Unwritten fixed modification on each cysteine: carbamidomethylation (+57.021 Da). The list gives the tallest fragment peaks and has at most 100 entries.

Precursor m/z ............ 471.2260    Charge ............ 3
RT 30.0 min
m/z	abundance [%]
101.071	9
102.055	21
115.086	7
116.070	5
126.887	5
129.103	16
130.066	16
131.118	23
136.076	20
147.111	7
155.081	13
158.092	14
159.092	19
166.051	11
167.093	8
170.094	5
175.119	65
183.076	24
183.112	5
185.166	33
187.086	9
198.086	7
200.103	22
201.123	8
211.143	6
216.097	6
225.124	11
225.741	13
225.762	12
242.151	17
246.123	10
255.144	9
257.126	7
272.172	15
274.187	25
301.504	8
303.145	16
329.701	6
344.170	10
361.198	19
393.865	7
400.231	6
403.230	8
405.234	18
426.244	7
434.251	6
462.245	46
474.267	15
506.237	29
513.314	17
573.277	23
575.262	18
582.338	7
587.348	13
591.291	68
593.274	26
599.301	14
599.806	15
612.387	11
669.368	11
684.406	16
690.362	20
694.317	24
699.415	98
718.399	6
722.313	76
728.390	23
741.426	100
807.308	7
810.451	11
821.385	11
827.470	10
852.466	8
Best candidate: YRADSEVETWR
Posterior probability: 99%
Lower-ranked matches: none
Molecular formula: C61H90N18O21
Mass error: +2.4 ppm
Explained intensity: 39%
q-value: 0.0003
Taxon: Streptomyces peucetius
What each peak is: y1 at 175.119 | y2 at 361.198 | y3 at 462.245 | y4 at 591.291 | y5 at 690.362 | b4 at 506.237 | b5 at 593.274 | b6 at 722.313 | b7 at 821.385 | y1-NH3 at 158.092 | y2-NH3 at 344.170 | y4-H2O at 573.277 | b2-NH3 at 303.145 | b5-H2O at 575.262 | a6 at 694.317 | imm. E at 102.055 | imm. Y at 136.076 | imm. W at 159.092

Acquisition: Sampled organism(s): Streptomyces peucetius subsp. caesius. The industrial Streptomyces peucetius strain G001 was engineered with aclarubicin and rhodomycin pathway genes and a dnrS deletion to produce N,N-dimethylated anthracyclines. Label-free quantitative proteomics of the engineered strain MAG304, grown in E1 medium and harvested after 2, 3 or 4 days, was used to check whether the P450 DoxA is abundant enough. Cleaved with trypsin. Instrument used: Q Exactive HF. Fragmentation used: HCD.